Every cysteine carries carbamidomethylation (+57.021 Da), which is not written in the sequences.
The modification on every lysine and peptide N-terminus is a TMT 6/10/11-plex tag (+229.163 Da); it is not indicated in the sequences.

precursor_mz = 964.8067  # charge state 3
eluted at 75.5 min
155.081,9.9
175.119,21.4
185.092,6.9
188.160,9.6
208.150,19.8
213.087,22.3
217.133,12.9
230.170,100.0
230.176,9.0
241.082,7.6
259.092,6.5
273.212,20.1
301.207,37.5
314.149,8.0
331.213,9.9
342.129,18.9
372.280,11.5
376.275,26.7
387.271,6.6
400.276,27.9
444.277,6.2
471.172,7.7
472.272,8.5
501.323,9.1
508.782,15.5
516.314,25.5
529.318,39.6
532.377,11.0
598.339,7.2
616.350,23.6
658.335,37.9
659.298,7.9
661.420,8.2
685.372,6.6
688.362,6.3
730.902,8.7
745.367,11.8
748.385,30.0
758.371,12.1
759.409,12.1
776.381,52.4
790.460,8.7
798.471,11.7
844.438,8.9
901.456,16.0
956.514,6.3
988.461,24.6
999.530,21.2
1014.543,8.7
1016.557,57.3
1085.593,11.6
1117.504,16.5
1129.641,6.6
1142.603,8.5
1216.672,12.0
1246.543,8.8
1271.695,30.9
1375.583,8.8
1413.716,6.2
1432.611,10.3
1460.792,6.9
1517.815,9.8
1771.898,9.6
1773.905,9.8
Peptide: AVESCPDEEEGPFSLPEEERK (prob. 0.99)
Chemical formula: C118[13C]8H196N28[15N]2O45S
Bond coverage: 17 of 20
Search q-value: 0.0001
Precursor neutral mass: 2891.398 Da
Interpreted peaks:
155.081  int. GP
185.092  int. PD-CO
213.087  int. PD
230.170  intact tag
241.082  int. EE-H2O
259.092  int. EE
273.212  a1
301.207  b1
331.213  y3++
342.129  int. PDE
372.280  a2
376.275  y1
400.276  b2
471.172  int. PDEE
501.323  a3
508.782  y6++
529.318  b3
532.377  y2
598.339  b4-H2O
616.350  b4
661.420  y3
730.902  y10++
748.385  a5
758.371  b5-H2O
759.409  y11++
776.381  b5
790.460  y4
988.461  b7
999.530  y6-NH3
1016.557  y6
1117.504  b8
1129.641  y7
1216.672  y8
1246.543  b9
1375.583  b10
1432.611  b11
1460.792  y10
1517.815  y11

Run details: The specimen is from Homo sapiens. Experimental condition: run type: fraction series; material: cells; fraction: 1. The enzyme used for digestion was trypsin. Instrument: Q Exactive HF, HCD.